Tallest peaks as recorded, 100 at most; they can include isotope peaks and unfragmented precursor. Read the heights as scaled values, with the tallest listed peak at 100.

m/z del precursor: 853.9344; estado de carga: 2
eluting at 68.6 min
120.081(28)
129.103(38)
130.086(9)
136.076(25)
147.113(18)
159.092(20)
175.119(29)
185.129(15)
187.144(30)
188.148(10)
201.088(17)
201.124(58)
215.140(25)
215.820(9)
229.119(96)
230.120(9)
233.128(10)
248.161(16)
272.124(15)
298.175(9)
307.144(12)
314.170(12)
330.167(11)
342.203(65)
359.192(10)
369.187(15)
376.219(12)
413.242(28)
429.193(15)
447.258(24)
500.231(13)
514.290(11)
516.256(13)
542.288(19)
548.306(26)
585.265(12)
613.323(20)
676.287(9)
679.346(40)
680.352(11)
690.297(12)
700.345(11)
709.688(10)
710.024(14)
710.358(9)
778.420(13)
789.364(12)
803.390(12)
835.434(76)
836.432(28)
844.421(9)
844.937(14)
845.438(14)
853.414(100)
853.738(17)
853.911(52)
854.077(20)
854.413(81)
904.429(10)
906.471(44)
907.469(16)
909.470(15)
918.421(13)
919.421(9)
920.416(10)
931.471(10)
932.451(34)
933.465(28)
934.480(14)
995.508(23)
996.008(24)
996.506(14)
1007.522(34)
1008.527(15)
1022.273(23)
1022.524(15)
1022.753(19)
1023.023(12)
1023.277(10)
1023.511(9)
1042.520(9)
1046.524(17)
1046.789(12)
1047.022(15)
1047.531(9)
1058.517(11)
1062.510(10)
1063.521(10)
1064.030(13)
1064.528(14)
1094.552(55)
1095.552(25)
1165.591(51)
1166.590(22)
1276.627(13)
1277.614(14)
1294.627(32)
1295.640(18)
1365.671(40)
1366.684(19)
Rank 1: DLIAEASTAGVMTAQTK
Estimated probability: 99%
Chemical formula: C71H123N19O27S; Precursor mass error: -0.8 ppm; Bond coverage: 15 of 16; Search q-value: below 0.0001; Source protein: alkaline phosphatase (Esi_0002_0097, D7FQ12); Position in protein: 241-257; Organism: Ectocarpus siliculosus; Residues whose order the peaks leave open: D1-L2
Peak labels:
b2 229.119
y8 835.434
b3 342.203
a2 201.124
y11 1094.552
y12 1165.591
y9 906.471
y6 679.346
y14 1365.671
y1-H2O 129.103
y10 1007.522
y13 1294.627
y8 M+1 836.432
b4 413.242
y5 548.306
y11 M+1 1095.552
y4 447.258
y12 M+1 1166.590
b6 613.323
y14 M+1 1366.684
b5 542.288
y1 147.113
y13 M+1 1295.640
internal AE 201.088
y9 M+1 907.469
y2 248.161
y10 M+1 1008.527
internal IA 185.129
internal AEA 272.124
parent-H2O²⁺ M+1 845.438
parent-H2O²⁺ 844.937
y13-NH3 1277.614
y7 778.420
y13-H2O 1276.627
internal IAE 314.170
y3 376.219
a5 514.290
y6 M+1 680.352
b7 700.345
y3-NH3 359.192
b2 M+1 230.120
y1-NH3 130.086

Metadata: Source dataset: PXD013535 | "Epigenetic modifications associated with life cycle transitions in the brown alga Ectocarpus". The sample was sourced from Ectocarpus siliculosus. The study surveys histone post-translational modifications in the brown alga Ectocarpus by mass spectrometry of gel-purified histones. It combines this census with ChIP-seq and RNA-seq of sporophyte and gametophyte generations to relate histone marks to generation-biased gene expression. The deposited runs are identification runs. Proteolytic enzyme: trypsin. Mass spectrometer Q Exactive HF-X, fragmentation HCD.